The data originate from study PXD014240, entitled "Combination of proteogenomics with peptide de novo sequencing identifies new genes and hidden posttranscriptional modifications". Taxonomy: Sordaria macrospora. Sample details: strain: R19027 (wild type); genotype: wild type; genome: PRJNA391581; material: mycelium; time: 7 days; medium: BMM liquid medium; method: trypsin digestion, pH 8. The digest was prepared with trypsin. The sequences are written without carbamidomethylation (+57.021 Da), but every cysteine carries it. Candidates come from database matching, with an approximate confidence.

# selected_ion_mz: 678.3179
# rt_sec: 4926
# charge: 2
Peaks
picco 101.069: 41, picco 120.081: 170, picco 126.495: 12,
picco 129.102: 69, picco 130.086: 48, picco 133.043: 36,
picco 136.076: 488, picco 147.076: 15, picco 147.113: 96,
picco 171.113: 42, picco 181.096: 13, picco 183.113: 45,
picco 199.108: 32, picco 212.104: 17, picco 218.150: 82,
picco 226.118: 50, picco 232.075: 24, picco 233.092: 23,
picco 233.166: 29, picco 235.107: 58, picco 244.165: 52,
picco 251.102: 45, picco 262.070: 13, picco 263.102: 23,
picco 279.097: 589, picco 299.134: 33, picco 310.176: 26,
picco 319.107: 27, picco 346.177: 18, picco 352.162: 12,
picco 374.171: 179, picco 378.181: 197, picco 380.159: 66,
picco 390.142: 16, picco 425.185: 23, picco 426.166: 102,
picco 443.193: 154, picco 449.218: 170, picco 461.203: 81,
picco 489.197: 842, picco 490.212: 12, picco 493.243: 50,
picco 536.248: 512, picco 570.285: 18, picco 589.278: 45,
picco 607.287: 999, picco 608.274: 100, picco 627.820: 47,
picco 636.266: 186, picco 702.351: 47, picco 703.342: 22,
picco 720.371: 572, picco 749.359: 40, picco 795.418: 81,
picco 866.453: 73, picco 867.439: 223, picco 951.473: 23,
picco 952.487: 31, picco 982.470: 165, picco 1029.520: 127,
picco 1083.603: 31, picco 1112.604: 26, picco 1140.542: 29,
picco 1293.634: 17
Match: [-18.0106]-EVYDFLASACAK
Confidence: fair
Could also be: n/a
Ions assigned:
- Imm-F, 120.081
- y1-H2O+, 129.102
- y1-NH3+, 130.086
- Imm-C(cam), 133.043
- Imm-Y, 136.076
- y1+, 147.113
- a2+, 183.113
- y2+, 218.150
- int. AC, 232.075
- int. DF-CO, 235.107
- int. YD-CO, 251.102
- int. DF, 263.102
- int. YD, 279.097
- int. SAC, 319.107
- a3+, 346.177
- b3+, 374.171
- y3+, 378.181
- int. ASAC, 390.142
- int. YDF, 426.166
- y4+, 449.218
- a4+, 461.203
- b4+, 489.197
- y5+, 536.248
- y6-H2O+, 589.278
- y6+, 607.287
- a5+, 608.274
- b5+, 636.266
- y7-NH3+, 703.342
- y7+, 720.371
- y8+, 867.439
- y9+, 982.470